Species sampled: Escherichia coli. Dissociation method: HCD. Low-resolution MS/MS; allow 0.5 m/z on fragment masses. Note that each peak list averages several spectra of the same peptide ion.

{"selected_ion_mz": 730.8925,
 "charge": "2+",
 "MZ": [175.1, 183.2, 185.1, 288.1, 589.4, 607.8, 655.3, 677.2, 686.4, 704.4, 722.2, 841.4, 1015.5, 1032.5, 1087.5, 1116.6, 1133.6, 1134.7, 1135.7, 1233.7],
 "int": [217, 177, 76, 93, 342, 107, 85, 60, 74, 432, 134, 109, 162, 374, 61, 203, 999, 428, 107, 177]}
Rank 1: DIVTNTLDAMIVR 0.90
PTMs: none; Chemical formula: C62H109N17O21S; Theoretical neutral mass: 1459.7705 Da; Explained intensity: 79%; Cleavages seen: 5 of 12; Taxon: Escherichia coli
Annotated peaks: y1 = 175.1; y5 = 589.4; y6 = 704.4; y9 = 1032.5; y10 = 1133.6; y6-H2O = 686.4; y9-NH3 = 1015.5; y10-NH3 = 1116.6; y11-H2O++ = 607.8; p-H2O++ = 722.2; y10 iso1 = 1134.7